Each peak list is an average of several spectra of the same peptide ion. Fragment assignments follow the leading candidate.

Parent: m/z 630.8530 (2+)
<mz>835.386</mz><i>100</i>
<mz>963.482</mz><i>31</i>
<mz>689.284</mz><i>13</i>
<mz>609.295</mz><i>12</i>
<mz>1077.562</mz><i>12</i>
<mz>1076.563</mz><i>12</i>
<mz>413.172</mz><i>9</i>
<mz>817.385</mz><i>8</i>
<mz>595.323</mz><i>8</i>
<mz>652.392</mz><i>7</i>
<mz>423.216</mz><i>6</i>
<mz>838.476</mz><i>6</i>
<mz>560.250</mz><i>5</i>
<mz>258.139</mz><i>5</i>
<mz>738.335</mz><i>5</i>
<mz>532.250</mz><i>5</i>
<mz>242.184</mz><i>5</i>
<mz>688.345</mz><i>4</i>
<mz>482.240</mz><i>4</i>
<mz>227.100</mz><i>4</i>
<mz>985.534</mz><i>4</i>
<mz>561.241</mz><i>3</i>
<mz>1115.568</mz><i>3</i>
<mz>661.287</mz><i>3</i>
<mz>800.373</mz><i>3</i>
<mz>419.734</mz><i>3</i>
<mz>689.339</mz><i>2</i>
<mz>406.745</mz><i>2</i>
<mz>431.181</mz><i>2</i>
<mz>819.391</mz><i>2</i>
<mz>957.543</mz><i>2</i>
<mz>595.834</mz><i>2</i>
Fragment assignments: 835.386 is y6, 963.482 is y7, 689.284 is PEWFE internal, 609.295 is y4, 1077.562 is y8 isotope, 1076.563 is y8, 413.172 is PEW internal, 817.385 is y6-H2O, 595.323 is y9++, 652.392 is b6, 423.216 is y3, 838.476 is b7, 560.250 is PEWF internal, 258.139 is y2-H2O, 738.335 is y5, 242.184 is LK internal, 482.240 is y7++, 227.100 is PE internal, 985.534 is b8, 419.734 is b7++, 957.543 is a8, 595.834 is y9++ isotope
Rank 1: ALLKPEWFEK
Match probability: 0.99
Other possibilities: none
PTMs: none
Elemental formula: C62H93N13O15
Bonds covered: 8 of 9

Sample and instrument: Sample source (organism): Zea mays. Fragmentation by CID.